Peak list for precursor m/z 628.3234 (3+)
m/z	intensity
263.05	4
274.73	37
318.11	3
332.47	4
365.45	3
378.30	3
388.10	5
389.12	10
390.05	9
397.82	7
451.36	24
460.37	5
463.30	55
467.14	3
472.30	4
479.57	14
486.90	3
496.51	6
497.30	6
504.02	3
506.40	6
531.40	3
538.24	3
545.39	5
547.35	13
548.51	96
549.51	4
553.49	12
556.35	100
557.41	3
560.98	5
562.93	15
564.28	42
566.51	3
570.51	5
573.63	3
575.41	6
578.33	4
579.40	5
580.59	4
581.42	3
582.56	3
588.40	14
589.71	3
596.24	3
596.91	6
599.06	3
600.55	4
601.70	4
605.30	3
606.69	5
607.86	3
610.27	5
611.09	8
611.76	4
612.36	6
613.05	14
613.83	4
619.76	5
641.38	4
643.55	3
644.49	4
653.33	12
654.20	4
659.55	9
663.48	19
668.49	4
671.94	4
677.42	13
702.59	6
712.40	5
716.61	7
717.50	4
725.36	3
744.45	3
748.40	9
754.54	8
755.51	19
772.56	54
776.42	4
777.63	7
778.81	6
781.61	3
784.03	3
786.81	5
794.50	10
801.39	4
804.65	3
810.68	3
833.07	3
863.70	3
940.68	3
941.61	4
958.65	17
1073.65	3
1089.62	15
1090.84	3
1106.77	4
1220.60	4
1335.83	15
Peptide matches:
  MNTLQAIWMMDPK[+304.2071] - 99%
Modifications: a TMTpro tag on K13
Elemental formula: C77[13C]7H136N18[15N]2O22S3
Mass error: +0.4 ppm
Share of listed intensity explained: 56%
Backbone bonds with an ion: 9 of 12
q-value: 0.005
Protein: Heat shock protein 75 kDa, mitochondrial (TRAP1, Q12931)
Location: 292-304
Organism: Homo sapiens
Order not shown by the fragments: M1-L4
Identified fragments: 451.36 [y1]; 548.51 [y2]; 274.73 [y2²⁺]; 663.48 [y3]; 794.50 [y4]; 463.30 [y5²⁺]; 556.35 [y6²⁺]; 613.05 [y7²⁺]; 460.37 [b4]; 588.40 [b5]; 772.56 [b7]; 958.65 [b8]; 1089.62 [b9]; 545.39 [b9²⁺]; 1220.60 [b10]; 1335.83 [b11]; 547.35 [y6-H2O²⁺]; 641.38 [b6-H2O]; 754.54 [b7-H2O]; 755.51 [b7-NH3]; 659.55 [b11-H2O²⁺ or b6]; 549.51 [y2 isotope]

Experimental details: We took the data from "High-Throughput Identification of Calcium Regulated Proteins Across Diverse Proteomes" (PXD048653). The sample derives from Homo sapiens. The proteins had been digested by trypsin. The spectra come from Orbitrap Eclipse, and fragmentation was by CID. MS2 resolution: low (0.5 m/z tolerance).